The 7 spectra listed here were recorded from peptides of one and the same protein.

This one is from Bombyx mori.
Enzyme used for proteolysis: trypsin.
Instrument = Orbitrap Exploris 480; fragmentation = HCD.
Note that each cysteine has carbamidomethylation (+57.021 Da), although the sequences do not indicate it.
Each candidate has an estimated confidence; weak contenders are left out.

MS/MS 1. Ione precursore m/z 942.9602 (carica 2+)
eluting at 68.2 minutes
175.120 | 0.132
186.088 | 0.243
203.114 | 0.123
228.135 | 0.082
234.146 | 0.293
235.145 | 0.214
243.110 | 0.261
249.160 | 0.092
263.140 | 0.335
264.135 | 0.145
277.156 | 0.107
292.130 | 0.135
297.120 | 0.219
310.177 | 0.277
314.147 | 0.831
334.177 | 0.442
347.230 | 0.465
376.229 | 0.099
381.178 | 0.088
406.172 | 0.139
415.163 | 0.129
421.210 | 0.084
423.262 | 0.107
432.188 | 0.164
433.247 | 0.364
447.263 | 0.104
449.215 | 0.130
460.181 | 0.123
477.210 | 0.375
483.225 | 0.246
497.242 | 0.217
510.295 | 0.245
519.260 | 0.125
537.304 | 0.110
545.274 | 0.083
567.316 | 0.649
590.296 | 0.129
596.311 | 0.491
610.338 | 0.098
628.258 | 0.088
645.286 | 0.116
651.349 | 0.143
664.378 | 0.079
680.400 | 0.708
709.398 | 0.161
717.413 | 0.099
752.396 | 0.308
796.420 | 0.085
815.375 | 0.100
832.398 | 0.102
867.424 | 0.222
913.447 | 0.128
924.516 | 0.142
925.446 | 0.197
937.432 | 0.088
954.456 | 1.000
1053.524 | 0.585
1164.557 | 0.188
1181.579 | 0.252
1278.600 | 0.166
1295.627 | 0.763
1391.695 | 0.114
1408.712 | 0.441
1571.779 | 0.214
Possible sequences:
#1 ANQYLNQVSDTNNLYK | 0.99
Assignments: 310.177 -> y_2 | 423.262 -> y_3 | 537.304 -> y_4 | 651.349 -> y_5 | 752.396 -> y_6 | 867.424 -> y_7 | 954.456 -> y_8 | 1053.524 -> y_9 | 1181.579 -> y_10 | 1295.627 -> y_11 | 1408.712 -> y_12 | 1571.779 -> y_13 | 186.088 -> b_2 | 314.147 -> b_3 | 477.210 -> b_4 | 590.296 -> b_5 | 832.398 -> b_7 | 937.432 -> y_8-NH3 | 1164.557 -> y_10-NH3 | 1278.600 -> y_11-NH3 | 1391.695 -> y_12-NH3 | 297.120 -> b_3-NH3 | 460.181 -> b_4-NH3 | 815.375 -> b_7-NH3 | 913.447 -> b_8-H2O | 449.215 -> a_4 | 228.135 -> internal LN | 243.110 -> internal NQ | 249.160 -> internal YL-CO | 264.135 -> internal QY-CO | 277.156 -> internal YL | 292.130 -> internal QY | 406.172 -> internal NQY | 519.260 -> internal NQYL

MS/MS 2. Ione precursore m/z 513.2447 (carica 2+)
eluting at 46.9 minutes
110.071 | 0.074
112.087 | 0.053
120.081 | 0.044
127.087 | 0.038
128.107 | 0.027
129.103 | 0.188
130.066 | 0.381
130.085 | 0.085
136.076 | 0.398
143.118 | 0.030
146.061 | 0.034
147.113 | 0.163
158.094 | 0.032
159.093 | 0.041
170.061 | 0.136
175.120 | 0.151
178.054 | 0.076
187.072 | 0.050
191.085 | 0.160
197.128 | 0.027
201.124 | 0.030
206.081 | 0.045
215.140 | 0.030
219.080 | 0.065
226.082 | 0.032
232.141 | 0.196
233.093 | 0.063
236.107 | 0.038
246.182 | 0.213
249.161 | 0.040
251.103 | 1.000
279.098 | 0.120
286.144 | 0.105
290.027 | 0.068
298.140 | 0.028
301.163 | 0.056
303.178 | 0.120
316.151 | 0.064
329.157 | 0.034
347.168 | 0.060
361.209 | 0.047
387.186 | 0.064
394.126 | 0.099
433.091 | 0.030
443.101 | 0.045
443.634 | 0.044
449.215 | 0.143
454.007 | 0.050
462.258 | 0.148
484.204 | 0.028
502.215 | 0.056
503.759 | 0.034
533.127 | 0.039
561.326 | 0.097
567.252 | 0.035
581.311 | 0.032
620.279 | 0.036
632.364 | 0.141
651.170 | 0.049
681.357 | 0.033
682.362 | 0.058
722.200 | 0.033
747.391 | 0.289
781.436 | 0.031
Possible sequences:
#1 DYDAVTDVK | 0.99
Assignments: 147.113 -> y_1 | 246.182 -> y_2 | 361.209 -> y_3 | 462.258 -> y_4 | 561.326 -> y_5 | 632.364 -> y_6 | 747.391 -> y_7 | 279.098 -> b_2 | 394.126 -> b_3 | 129.103 -> y_1-H2O | 130.085 -> y_1-NH3 | 251.103 -> a_2 | 187.072 -> internal DA | 201.124 -> internal VT | 298.140 -> internal VTD-H2O | 316.151 -> internal VTD | 387.186 -> internal DAVT | 136.076 -> immonium Y

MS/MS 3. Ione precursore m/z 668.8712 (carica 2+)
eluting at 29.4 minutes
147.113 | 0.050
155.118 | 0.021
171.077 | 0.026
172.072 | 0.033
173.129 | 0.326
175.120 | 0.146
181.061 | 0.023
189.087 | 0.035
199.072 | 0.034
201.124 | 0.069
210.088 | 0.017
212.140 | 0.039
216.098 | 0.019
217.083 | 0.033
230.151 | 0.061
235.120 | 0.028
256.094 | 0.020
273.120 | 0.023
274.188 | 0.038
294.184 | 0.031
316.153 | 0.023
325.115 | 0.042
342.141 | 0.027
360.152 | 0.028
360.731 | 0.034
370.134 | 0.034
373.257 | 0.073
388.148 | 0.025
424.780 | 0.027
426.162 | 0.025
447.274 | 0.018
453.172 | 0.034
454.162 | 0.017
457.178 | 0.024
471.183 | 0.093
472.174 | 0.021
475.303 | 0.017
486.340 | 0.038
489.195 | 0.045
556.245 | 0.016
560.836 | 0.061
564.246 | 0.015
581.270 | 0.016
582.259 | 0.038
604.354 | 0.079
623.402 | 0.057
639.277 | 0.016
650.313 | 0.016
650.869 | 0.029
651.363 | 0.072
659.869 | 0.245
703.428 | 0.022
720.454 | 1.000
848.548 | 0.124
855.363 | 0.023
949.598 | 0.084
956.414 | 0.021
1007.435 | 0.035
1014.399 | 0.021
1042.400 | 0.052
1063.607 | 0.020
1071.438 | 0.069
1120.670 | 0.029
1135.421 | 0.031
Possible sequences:
#1 ESGNTKPHIVVR | 0.99
Assignments: 175.120 -> y_1 | 274.188 -> y_2 | 373.257 -> y_3 | 486.340 -> y_4 | 623.402 -> y_5 | 720.454 -> y_6 | 360.731 -> y_6++ | 848.548 -> y_7 | 424.780 -> y_7++ | 949.598 -> y_8 | 475.303 -> y_8++ | 1120.670 -> y_10 | 560.836 -> y_10++ | 604.354 -> y_11++ | 217.083 -> b_2 | 388.148 -> b_4 | 489.195 -> b_5 | 703.428 -> y_6-NH3 | 199.072 -> b_2-H2O | 256.094 -> b_3-H2O | 370.134 -> b_4-H2O | 471.183 -> b_5-H2O | 472.174 -> b_5-NH3 | 189.087 -> a_2 | 360.152 -> a_4 | 659.869 -> precursor-H2O++ | 172.072 -> internal GN | 212.140 -> internal TK-H2O | 216.098 -> internal NT | 230.151 -> internal TK | 235.120 -> internal PH | 273.120 -> internal GNT | 447.274 -> internal PHIV

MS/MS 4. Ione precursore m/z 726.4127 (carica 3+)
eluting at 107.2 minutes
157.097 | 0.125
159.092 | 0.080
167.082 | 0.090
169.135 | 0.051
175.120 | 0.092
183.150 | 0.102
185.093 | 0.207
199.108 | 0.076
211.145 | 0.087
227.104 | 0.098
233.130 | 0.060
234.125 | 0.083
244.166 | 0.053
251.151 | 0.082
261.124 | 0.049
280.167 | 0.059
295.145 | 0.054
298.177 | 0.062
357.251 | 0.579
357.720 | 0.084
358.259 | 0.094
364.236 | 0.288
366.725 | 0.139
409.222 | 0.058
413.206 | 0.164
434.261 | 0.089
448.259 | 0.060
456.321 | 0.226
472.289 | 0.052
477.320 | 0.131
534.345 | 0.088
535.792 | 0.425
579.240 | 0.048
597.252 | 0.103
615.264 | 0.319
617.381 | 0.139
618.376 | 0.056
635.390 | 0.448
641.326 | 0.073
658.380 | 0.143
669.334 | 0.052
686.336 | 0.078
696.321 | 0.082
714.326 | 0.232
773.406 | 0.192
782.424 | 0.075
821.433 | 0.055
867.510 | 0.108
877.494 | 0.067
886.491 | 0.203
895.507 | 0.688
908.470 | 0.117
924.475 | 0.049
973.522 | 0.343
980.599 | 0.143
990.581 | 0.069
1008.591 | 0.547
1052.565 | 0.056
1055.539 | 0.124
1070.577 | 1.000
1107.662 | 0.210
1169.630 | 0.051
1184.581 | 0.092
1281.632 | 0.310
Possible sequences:
#1 LIHLGTPYLVPSLDSDVPIK | 0.99
Assignments: 357.251 -> y_3 | 456.321 -> y_4 | 658.380 -> y_6 | 773.406 -> y_7 | 886.491 -> y_8 | 973.522 -> y_9 | 1070.577 -> y_10 | 535.792 -> y_10++ | 364.236 -> b_3 | 477.320 -> b_4 | 534.345 -> b_5 | 635.390 -> b_6 | 366.725 -> b_7++ | 895.507 -> b_8 | 448.259 -> b_8++ | 1008.591 -> b_9 | 1107.662 -> b_10 | 1052.565 -> y_10-H2O | 617.381 -> b_6-H2O | 357.720 -> b_7-H2O++ | 877.494 -> b_8-H2O | 990.581 -> b_9-H2O | 867.510 -> a_8 | 980.599 -> a_9 | 157.097 -> internal PS-CO | 167.082 -> internal PS-H2O | 183.150 -> internal PI-CO | 185.093 -> internal PS | 199.108 -> internal TP | 211.145 -> internal PI | 233.130 -> internal PY-CO | 251.151 -> internal IH | 261.124 -> internal PY | 280.167 -> internal PSL-H2O | 298.177 -> internal PSL | 409.222 -> internal HLGT | 413.206 -> internal PSLD | 615.264 -> internal PSLDSD

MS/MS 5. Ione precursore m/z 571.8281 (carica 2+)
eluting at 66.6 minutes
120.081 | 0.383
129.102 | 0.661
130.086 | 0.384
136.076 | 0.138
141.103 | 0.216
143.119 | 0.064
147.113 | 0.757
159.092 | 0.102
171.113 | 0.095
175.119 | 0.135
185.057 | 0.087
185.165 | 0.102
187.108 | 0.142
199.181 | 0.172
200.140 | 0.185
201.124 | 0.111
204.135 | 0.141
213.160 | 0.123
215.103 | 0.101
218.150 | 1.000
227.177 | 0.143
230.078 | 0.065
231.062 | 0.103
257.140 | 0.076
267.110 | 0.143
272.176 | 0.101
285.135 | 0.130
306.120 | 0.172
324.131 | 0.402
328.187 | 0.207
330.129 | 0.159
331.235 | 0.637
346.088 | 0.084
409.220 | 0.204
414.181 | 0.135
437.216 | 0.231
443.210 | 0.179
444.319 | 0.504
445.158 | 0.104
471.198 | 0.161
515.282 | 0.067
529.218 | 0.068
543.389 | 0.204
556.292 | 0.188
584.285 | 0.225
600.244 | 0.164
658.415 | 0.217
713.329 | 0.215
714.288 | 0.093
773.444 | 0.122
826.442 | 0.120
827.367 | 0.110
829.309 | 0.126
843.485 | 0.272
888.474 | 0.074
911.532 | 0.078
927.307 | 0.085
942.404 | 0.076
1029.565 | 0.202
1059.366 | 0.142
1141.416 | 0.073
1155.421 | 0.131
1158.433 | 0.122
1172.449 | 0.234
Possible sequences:
#1 IWSRPWLGK | 0.99
Assignments: 147.113 -> y_1 | 204.135 -> y_2 | 843.485 -> y_7 | 1029.565 -> y_8 | 515.282 -> y_8++ | 826.442 -> b_6 | 129.102 -> y_1-H2O | 130.086 -> y_1-NH3 | 187.108 -> y_2-NH3 | 272.176 -> a_2 | 159.092 -> immonium W
Apparently also in the isolation window: LGEHFENDDDVIIAK [z=3] - 171.113 -> b_2 | 218.150 -> y_2 | 331.235 -> y_3 | 437.216 -> b_4 | 444.319 -> y_4 | 543.389 -> y_5 | 584.285 -> b_5 | 658.415 -> y_6 | 713.329 -> b_6 | 773.444 -> y_7 | 827.367 -> b_7 | 888.474 -> y_8 | 1172.449 -> b_10

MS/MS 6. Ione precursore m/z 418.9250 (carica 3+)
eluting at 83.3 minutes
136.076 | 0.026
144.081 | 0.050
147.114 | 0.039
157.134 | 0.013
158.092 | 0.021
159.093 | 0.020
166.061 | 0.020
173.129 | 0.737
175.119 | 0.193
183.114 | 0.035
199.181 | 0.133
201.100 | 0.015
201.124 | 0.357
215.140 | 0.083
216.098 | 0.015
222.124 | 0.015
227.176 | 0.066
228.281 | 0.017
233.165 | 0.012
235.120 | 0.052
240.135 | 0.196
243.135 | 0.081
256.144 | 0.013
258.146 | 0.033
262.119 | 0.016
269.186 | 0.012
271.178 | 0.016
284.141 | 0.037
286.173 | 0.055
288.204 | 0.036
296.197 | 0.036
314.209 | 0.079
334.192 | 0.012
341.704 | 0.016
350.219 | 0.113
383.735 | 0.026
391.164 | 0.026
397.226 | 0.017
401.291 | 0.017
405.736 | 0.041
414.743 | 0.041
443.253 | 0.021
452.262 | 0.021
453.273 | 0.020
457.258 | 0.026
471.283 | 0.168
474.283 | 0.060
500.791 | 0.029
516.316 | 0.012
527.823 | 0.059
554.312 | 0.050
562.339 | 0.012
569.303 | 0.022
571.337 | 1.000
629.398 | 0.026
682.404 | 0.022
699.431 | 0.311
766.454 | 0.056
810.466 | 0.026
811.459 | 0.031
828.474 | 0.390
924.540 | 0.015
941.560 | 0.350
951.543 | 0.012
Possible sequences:
#1 ISILEKPWLR | 0.99
Assignments: 175.119 -> y_1 | 288.204 -> y_2 | 474.283 -> y_3 | 571.337 -> y_4 | 286.173 -> y_4++ | 699.431 -> y_5 | 350.219 -> y_5++ | 828.474 -> y_6 | 414.743 -> y_6++ | 941.560 -> y_7 | 471.283 -> y_7++ | 527.823 -> y_8++ | 201.124 -> b_2 | 314.209 -> b_3 | 158.092 -> y_1-NH3 | 271.178 -> y_2-NH3 | 457.258 -> y_3-NH3 | 554.312 -> y_4-NH3 | 682.404 -> y_5-NH3 | 341.704 -> y_5-NH3++ | 810.466 -> y_6-H2O | 405.736 -> y_6-H2O++ | 924.540 -> y_7-NH3 | 562.339 -> y_9-H2O++ | 183.114 -> b_2-H2O | 296.197 -> b_3-H2O | 173.129 -> a_2 | 199.181 -> internal IL-CO | 215.140 -> internal LE-CO | 227.176 -> internal IL | 240.135 -> internal EK-H2O | 243.135 -> internal LE | 256.144 -> internal PW-CO | 258.146 -> internal EK | 284.141 -> internal PW | 397.226 -> internal PWL | 443.253 -> internal SILE | 159.093 -> immonium W

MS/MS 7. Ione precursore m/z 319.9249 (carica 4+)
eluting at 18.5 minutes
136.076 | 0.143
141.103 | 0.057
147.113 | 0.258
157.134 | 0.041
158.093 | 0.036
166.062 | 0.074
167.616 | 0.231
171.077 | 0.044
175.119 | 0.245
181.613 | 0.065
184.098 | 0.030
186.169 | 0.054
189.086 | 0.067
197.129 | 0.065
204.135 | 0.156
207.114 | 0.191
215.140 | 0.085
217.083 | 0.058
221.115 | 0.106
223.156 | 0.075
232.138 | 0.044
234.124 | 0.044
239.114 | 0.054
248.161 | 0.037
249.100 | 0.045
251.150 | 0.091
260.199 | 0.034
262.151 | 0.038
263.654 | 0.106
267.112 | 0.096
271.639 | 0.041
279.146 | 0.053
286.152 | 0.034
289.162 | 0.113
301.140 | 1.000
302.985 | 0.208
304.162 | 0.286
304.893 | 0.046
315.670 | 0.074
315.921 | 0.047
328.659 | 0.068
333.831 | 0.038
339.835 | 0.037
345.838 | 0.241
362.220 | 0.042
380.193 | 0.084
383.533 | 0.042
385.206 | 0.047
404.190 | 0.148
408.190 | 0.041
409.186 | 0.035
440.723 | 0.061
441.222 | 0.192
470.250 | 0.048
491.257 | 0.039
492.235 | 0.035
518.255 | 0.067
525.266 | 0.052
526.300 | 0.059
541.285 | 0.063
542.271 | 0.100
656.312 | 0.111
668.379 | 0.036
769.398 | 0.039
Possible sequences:
#1 KIHELNTHER | 0.99
Assignments: 175.119 -> y_1 | 304.162 -> y_2 | 441.222 -> y_3 | 221.115 -> y_3++ | 542.271 -> y_4 | 271.639 -> y_4++ | 656.312 -> y_5 | 328.659 -> y_5++ | 769.398 -> y_6 | 385.206 -> y_6++ | 518.255 -> y_8++ | 345.838 -> y_8+++ | 383.533 -> y_9+++ | 158.093 -> y_1-NH3 | 286.152 -> y_2-H2O | 440.723 -> y_7-H2O++ | 362.220 -> b_3-NH3 | 181.613 -> b_3-NH3++ | 315.670 -> precursor-NH3++++ | 380.193 -> internal IHE | 315.921 -> precursor-NH3++++ 13C

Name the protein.
Cysteine proteinase (A0A8R2C5E0).